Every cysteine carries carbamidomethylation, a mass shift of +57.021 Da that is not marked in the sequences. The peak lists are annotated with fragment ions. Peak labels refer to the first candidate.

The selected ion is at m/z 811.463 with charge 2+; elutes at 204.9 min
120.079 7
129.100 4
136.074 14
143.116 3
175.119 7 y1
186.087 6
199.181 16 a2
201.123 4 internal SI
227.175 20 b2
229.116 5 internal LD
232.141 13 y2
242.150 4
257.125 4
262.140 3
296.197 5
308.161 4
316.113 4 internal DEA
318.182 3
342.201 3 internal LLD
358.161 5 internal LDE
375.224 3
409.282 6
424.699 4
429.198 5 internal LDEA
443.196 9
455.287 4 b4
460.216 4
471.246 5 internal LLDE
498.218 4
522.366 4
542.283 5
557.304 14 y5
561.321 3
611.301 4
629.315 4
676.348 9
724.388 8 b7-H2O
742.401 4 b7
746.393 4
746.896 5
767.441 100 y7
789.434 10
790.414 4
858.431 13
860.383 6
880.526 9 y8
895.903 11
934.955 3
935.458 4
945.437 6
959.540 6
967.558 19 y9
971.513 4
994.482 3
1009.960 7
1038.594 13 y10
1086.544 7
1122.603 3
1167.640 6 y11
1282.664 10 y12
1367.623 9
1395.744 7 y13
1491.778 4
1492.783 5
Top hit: LLLDEASIPLPLDGR (0.99)
Modifications: none
Calculated monoisotopic mass: 1620.9087 Da
Backbone bonds with an ion: 10 of 14
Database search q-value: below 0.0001
Observed mass: 1620.911 Da

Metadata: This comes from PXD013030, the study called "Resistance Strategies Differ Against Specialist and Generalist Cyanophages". Recorded for this sample: organism: Synechococcus; treatment: cyanophage infection. Proteins were cut into peptides with trypsin. Spectra were acquired by HCD fragmentation; the instrument was Q Exactive.